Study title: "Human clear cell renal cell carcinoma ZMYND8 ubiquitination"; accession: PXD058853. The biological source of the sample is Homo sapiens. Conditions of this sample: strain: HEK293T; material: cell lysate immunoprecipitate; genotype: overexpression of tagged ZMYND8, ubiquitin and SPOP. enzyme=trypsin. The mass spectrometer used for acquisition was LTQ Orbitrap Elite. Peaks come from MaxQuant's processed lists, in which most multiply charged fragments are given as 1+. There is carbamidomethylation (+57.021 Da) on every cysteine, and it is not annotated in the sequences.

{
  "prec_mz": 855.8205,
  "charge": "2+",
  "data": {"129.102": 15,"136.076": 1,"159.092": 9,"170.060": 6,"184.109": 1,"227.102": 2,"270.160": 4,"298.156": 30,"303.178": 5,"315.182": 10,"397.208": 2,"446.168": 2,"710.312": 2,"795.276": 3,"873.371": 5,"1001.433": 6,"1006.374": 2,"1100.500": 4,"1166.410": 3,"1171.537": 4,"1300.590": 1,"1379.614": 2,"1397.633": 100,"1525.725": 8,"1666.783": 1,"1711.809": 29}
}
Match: SGDWVCPNPSCGNM[Oxidation]N
P(correct): 0.85
Alternative assignments: none of these, 0.15
Mods: oxidation on M14
Calculated monoisotopic mass: 1709.6232 Da
Error: +1.9 ppm
Matched intensity: 8%
Cleavages seen: 4 of 14
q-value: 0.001
Protein: TATA-binding protein-associated factor 2N (TAF15, Q92804)
Protein positions: 355-369
Organism: Homo sapiens
Precursor neutral mass: 1709.626 Da
Order not shown by the fragments: S1-W4, P7-N8, P9-N15
Marked peaks: 159.092 immonium W, 446.168 b4+, 795.276 y7+, 1006.374 y9+, 1166.410 y10+